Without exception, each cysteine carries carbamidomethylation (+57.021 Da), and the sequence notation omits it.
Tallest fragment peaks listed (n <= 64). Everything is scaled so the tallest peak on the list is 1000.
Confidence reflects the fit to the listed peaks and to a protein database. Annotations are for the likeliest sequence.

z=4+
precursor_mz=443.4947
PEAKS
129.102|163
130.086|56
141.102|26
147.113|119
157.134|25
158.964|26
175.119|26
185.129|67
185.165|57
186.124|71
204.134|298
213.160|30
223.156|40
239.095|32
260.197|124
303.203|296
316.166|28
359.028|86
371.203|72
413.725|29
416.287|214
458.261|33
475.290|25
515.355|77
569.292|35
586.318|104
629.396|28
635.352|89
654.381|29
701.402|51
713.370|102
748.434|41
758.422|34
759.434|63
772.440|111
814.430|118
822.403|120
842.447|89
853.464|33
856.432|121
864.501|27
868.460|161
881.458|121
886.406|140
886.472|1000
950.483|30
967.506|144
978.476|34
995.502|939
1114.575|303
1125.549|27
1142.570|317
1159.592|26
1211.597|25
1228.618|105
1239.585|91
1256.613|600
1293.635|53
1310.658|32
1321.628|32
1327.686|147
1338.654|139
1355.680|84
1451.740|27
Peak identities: 129.102 -> y1-H2O | 130.086 -> y1-NH3 | 147.113 -> y1 | 185.165 -> int(VL-CO) | 186.124 -> y2-H2O | 204.134 -> y2 | 213.160 -> int(VL) | 303.203 -> y3 | 371.203 -> b3 | 416.287 -> y4 | 515.355 -> y5 | 629.396 -> y6 | 713.370 -> b6 | 759.434 -> y7-NH3 | 853.464 -> a8 | 881.458 -> b8 | 967.506 -> a9 | 978.476 -> b9-NH3 | 995.502 -> b9 | 1114.575 -> a10 | 1125.549 -> b10-NH3 | 1142.570 -> b10 | 1228.618 -> a11 | 1239.585 -> b11-NH3 | 1256.613 -> b11 | 1327.686 -> a12 | 1338.654 -> b12-NH3 | 1355.680 -> b12 | 1451.740 -> b13-NH3
Suggested sequence: RVDGERPANFNVLVGK
P(correct): 0.99
Modified residues: none
Monoisotopic mass: 1769.9537 Da
Matched intensity: 61%
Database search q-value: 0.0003
Species: Candidatus Nitrosocaldus

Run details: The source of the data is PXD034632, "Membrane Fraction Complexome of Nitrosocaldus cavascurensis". Source organism: Candidatus Nitrosocaldus cavascurensis. Conditions of this sample: material: cell membrane fraction; medium: freshwater medium with 1 mM ammonium chloride and 1 mM pyruvate; setting: bioreactor batch culture at 68 °C, pH 7.0; extract: n-dodecyl-beta-D-maltoside solubilized membrane proteins, blue-native PAGE gel bands. Digestion enzyme: trypsin. The measurements were made on Q Exactive HF. Note that fragments of known charge are reported as if singly charged.